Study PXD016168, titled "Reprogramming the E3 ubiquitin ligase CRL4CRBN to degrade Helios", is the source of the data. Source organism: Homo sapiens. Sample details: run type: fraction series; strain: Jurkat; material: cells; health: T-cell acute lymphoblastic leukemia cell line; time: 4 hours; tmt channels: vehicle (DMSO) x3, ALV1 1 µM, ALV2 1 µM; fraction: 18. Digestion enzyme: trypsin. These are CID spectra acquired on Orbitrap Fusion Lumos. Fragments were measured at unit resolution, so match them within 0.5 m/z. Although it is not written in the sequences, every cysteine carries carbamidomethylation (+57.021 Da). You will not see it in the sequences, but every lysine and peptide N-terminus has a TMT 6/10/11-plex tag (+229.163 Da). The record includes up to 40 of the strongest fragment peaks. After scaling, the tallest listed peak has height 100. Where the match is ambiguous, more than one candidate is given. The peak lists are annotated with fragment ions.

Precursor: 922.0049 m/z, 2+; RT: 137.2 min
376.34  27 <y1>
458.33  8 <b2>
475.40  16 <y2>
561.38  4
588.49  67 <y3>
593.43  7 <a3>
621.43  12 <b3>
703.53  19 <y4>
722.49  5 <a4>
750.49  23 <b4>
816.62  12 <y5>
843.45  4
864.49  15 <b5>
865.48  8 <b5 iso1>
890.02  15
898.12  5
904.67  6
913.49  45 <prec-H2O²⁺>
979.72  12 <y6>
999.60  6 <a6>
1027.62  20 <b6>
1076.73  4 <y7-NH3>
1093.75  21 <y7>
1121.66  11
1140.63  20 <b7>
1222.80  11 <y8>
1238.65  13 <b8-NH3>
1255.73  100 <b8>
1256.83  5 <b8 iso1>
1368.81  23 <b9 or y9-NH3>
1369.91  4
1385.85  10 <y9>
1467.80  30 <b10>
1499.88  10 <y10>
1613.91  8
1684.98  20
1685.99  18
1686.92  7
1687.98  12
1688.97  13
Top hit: NNYENYIDIVK - 99%
Modifications: only the fixed ones
Mass error: +1.3 ppm
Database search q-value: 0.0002
Protein match: Polynucleotide 5'-hydroxyl-kinase NOL9 (NOL9, Q5SY16)
Neutral mass: 1841.995 Da